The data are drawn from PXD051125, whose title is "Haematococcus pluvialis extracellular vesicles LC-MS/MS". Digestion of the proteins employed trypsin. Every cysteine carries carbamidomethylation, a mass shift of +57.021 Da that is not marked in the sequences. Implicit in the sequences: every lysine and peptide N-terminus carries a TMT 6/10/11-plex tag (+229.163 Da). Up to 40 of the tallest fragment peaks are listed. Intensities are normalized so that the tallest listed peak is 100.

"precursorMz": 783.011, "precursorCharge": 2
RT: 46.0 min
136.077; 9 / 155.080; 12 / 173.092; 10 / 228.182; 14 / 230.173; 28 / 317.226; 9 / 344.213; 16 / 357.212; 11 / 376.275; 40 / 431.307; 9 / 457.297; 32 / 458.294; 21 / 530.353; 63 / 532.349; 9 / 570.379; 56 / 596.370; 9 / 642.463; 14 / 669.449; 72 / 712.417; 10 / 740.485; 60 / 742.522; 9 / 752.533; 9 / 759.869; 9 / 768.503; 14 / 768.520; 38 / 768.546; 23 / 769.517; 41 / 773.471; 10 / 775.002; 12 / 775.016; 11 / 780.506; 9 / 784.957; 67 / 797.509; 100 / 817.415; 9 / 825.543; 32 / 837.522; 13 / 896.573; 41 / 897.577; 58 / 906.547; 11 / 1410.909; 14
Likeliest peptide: NILVVGPLPGK [confident, 99%]
Modified residues: only the fixed ones | Elemental formula: C68[13C]8H131N15[15N]2O17 | Explained intensity: 54% | Source protein: Cytochrome f (petA, A0A0S2IDG2) | Measured neutral mass: 1564.007 Da | Residues the ladder does not order: P7-L8, P9-G10
Interpreted peaks: y1 (376.28), y3 (530.35), y5 (740.49), y6 (797.51), y7 (896.57), b1 (344.21), b2 (457.30), b3 (570.38), b4 (669.45), b5 (768.52), b6 (825.54), int GP (155.08)